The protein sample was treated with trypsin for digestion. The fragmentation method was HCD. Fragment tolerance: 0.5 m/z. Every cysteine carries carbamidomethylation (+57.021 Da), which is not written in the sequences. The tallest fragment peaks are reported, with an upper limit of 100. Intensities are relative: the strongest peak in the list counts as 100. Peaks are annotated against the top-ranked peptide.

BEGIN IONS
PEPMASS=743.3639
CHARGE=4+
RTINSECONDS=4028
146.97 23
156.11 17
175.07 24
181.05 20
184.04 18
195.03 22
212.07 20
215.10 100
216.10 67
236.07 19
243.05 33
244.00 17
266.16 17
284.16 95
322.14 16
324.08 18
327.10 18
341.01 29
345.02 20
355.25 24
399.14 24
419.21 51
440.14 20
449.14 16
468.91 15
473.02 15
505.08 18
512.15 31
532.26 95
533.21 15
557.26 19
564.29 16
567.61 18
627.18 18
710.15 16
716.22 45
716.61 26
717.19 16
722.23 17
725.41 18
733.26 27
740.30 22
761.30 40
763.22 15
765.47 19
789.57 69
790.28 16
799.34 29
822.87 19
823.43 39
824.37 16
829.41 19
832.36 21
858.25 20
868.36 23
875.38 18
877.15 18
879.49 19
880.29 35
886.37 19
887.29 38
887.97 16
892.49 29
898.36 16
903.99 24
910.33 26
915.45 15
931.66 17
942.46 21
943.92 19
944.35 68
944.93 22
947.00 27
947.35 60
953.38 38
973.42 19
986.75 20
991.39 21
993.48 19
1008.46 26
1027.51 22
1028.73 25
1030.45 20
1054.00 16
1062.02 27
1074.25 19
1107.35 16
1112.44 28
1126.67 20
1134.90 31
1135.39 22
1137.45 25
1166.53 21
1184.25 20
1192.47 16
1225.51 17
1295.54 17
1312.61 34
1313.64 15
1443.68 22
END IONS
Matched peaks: 146.97 (y1 +K); 284.16 (y2 +H); 399.14 (y3 +D); 512.15 (y4 +L); 627.18 (y5 +D); 740.30 (y6 +L); 868.36 (y7 +K); 1112.44 (y9 +ED); 1225.51 (y10 +L); 1312.61 (y11 +S); 725.41 (y12²⁺ +H); 1027.51 (y17²⁺); 1134.90 (y19²⁺ +SK); 1192.47 (y20²⁺ +N(deam)); 910.33 (y23³⁺ +SQE); 953.38 (y24³⁺ +E); 243.05 (b2 +IE); 1030.45 (b9); 761.30 (b13²⁺); 266.16 (y2-H2O); 1295.54 (y11-NH3); 440.14 (b4-H2O); 215.10 (a2); 1313.64 (y11 isotope)
Call: IESQEN(deam)SKLSQEFHSLEDKLDLDHK - 0.75 or IESQ(deam)ENSKLSQEFHSLEDKLDLDHK - 0.10 or IESQENSKLSQ(deam)EFHSLEDKLDLDHK - 0.05
The site of the modification is ambiguous.